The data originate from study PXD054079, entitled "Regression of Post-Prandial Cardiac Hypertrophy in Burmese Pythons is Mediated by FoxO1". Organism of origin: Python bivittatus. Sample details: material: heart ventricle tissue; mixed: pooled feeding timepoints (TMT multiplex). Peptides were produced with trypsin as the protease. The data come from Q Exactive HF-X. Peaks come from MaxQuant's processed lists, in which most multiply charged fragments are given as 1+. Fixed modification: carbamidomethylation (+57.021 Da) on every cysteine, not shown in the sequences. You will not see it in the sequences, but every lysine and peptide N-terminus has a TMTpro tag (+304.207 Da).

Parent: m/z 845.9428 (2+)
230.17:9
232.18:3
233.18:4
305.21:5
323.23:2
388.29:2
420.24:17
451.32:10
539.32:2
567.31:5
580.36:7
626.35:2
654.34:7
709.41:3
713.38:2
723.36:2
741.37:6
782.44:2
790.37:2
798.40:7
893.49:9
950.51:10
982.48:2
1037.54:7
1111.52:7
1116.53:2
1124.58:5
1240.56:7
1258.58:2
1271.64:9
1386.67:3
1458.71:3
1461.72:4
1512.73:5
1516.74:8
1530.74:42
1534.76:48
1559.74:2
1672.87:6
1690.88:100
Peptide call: DFSSGPSEEK [almost certain, 99%]
Calculated monoisotopic mass: 1689.8707 Da | Explained intensity: 61% | Bond coverage: 8 of 9 | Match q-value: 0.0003 | Protein: Bone morphogenetic protein 10 (BMP10, A0A9F2WHM5) | Protein positions: 282-291 | Precursor neutral mass: 1689.871 Da | Residues whose order the peaks leave open: P6-S7
Peaks accounted for:
* 305.21 = tag ion
* 420.24 = b_1+
* 451.32 = y_1+
* 539.32 = a_2+
* 567.31 = b_2+
* 580.36 = y_2+
* 626.35 = a_3+
* 654.34 = b_3+
* 709.41 = y_3+
* 713.38 = a_4+
* 723.36 = b_4-H2O+
* 741.37 = b_4+
* 798.40 = b_5+
* 893.49 = y_5+
* 950.51 = y_6+
* 982.48 = b_7+
* 1037.54 = y_7+
* 1111.52 = b_8+
* 1124.58 = y_8+
* 1240.56 = b_9+
* 1271.64 = y_9+
* 1690.88 = precursor+